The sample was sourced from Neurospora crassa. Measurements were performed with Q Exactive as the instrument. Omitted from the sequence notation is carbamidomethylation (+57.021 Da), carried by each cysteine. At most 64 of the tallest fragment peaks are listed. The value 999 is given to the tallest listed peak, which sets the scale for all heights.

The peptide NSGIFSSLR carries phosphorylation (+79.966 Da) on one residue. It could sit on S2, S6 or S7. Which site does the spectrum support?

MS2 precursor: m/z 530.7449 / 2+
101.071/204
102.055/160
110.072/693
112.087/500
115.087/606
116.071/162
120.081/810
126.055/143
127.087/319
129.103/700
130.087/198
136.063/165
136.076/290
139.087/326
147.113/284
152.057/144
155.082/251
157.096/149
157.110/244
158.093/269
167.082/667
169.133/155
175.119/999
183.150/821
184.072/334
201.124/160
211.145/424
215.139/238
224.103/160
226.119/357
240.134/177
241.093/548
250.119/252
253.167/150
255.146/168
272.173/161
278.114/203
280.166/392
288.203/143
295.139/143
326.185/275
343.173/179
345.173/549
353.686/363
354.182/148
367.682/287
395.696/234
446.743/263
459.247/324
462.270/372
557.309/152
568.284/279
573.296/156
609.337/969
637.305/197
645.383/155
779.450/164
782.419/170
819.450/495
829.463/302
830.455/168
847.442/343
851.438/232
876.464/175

Assigned site S2: NS[Phospho]GIFSSLR. Take y4 at 462.270, y5 at 609.337 and y7 at 779.450: this evidence fits S2 and not S6. Placement on S2 fits y4 at 462.270, y5 at 609.337 and y7 at 779.450; placement on S7 does not.

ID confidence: very high
Assigned peaks: 175.119 y1 +R, 288.203 y2 +L, 462.270 y4 +SS, 609.337 y5 +F, 779.450 y7 +GI, 157.110 y1-H2O, 158.093 y1-NH3, 184.072 b2-H3PO4, 241.093 b3-H3PO4, 354.182 b4-H3PO4, 112.087 R-NH3 immonium, 120.081 F immonium